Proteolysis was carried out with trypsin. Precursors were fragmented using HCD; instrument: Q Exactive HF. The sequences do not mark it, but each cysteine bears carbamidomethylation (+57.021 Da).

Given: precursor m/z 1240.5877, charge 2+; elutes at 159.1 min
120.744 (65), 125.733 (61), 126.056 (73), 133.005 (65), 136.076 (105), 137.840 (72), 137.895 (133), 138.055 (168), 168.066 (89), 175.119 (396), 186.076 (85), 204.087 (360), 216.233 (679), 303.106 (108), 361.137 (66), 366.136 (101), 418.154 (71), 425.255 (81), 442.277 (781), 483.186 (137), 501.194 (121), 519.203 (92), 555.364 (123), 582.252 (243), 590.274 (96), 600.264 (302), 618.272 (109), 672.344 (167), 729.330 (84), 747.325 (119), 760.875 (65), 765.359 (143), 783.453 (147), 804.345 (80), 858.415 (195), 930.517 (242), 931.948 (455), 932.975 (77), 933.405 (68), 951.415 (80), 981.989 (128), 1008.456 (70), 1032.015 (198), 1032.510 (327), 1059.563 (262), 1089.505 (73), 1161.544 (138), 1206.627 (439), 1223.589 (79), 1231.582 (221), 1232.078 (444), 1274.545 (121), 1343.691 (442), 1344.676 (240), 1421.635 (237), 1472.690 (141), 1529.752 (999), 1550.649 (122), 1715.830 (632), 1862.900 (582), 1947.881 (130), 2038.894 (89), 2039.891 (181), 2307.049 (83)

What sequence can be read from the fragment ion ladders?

The precursor ion (m/z 1240.5877, charge 2+) has a neutral mass of 2479.161 Da.

From the C-terminus, the y series, with water plus one proton (19.018) as its origin:
y1 175.119: +156.101 = R
y 442.277: +267.158 = residues left unassigned
y 555.364: +113.087 = L/I
y 783.453: +228.089 = perhaps M + P, or N + N (order unknown)
y 930.517: +147.064 = F
y 1059.563: +129.046 = E
y 1206.627: +147.064 = F
y 1343.691: +137.064 = H
y 1529.752: +186.061 = perhaps W, or A + D, or E + G (order unknown)
y 1715.830: +186.078 = W
y 1862.900: +147.070 = F
The gap from the last y ion to the whole peptide (MH+) is 617.27, which corresponds to residues left unassigned

Take a proton (1.007) as the start and read the b series from the N-terminus:
b 418.154: +417.147 = residues left unassigned
b 519.203: +101.049 = T
b 618.272: +99.069 = V
b 951.415: +333.143 = perhaps F + W (order unknown)
b 1008.456: +57.041 = G
b 1274.545: +266.089 = perhaps E + H (order unknown)
b 1550.649: +276.104 = perhaps E + F (order unknown)
b 2038.894: +488.245 = residues left unassigned

Between the cleavages of b 1008.456 and y 1343.691, by the precursor mass: 129.03 = E

So far the sequence reads <gap 417.147>TVFWGEHFEF<gap 228.089>L<gap 267.158>R, with masses in place of the unread parts. Any L could be I.

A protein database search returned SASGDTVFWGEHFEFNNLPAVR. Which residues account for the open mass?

417.147 Da is SASGD, whose residues add up to 417.150.
228.089 Da is NN, whose residues add up to 228.086.
267.158 Da is PAV, whose residues add up to 267.158.
Peptide mass: 2479.156 Da (calculated).

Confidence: 0.99
Interpreted peaks:
mz,ion
175.119,y1
361.137,internal-SGDT
418.154,b5
425.255,y4-NH3
442.277,y4
501.194,b6-H2O
519.203,b6
555.364,y5
600.264,b7-H2O
618.272,b7
672.344,y11++
747.325,b8-H2O
783.453,y7
858.415,y14++
930.517,y8
931.948,y15++
933.405,b9-H2O
951.415,b9
1008.456,b10
1032.015,y17++
1032.510,y17++ M+1
1059.563,y9
1089.505,y18++
1161.544,y20++
1206.627,y10
1231.582,p-H2O++
1232.078,p-NH3++
1274.545,b12
1343.691,y11
1421.635,b13
1529.752,y13
1550.649,b14
1715.830,y14
1862.900,y15
2038.894,b18
2039.891,b18 M+1